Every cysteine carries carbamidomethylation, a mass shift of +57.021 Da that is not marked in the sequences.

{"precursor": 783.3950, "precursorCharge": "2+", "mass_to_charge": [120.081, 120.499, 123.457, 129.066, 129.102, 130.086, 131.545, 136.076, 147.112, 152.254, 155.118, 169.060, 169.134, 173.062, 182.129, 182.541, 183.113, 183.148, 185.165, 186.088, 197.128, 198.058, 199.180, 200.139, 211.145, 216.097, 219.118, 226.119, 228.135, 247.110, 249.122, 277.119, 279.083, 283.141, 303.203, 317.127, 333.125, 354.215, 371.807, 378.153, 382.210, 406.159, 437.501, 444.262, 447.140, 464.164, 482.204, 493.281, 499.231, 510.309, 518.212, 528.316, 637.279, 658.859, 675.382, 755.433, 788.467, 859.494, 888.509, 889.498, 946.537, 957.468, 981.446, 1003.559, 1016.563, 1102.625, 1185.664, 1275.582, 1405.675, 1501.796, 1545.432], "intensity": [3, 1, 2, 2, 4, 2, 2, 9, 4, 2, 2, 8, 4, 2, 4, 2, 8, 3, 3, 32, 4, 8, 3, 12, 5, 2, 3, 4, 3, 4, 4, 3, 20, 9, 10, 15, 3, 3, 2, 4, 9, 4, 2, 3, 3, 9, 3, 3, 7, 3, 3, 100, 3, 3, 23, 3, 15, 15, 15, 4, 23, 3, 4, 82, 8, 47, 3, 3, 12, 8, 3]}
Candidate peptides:
#1 GQMM[+15.9949]VGSALFPQGVK, 0.90
#2 GQM[+15.9949]MVGSALFPQGVK, 0.05
The peaks do not settle the modification site.
PTMs: oxidation on M4
Elemental formula: C68H112N18O20S2
Error: +0.8 ppm
Intensity explained: 70%
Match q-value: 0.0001
Source protein: Xaa-Pro aminopeptidase ApepP isoform X1 (LOC113508972, A0A7E5X445)
Residues: 501-515
Protein's organism: Trichoplusia ni
Residues whose order the peaks leave open: G1-Q2, S7-A8, P11-Q12, G13-V14
Fragment matches, assuming the first: 120.081 -> immonium F, 129.102 -> y1-H2O, 130.086 -> y1-NH3, 147.112 -> y1, 169.060 -> b2-NH3, 186.088 -> b2, 216.097 -> internal GSA, 219.118 -> internal M[+15.9949]V-CO, 226.119 -> internal PQ, 247.110 -> internal M[+15.9949]V, 279.083 -> internal MM[+15.9949], 283.141 -> internal PQG, 303.203 -> y3, 317.127 -> b3, 378.153 -> internal MM[+15.9949]V, 382.210 -> internal PQGV, 447.140 -> b4-NH3, 464.164 -> b4, 493.281 -> y10-H2O(2+), 499.231 -> b5-CH4SO, 528.316 -> y5, 675.382 -> y6, 788.467 -> y7, 946.537 -> y9, 1003.559 -> y10, 1102.625 -> y11, 1185.664 -> y12-CH4SO

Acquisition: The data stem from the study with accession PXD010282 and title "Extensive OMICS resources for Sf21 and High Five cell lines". Species in the dataset: Spodoptera frugiperda and Trichoplusia ni. The sample: strain: High Five; material: cells; extract: tryptic peptides, high pH reversed-phase prefractionated; method: MaxQuant Andromeda peak list, HCD FTMS. Protein digestion was performed with trypsin. Multiply charged fragments may be listed at their singly charged m/z, since the data were charge-deconvoluted.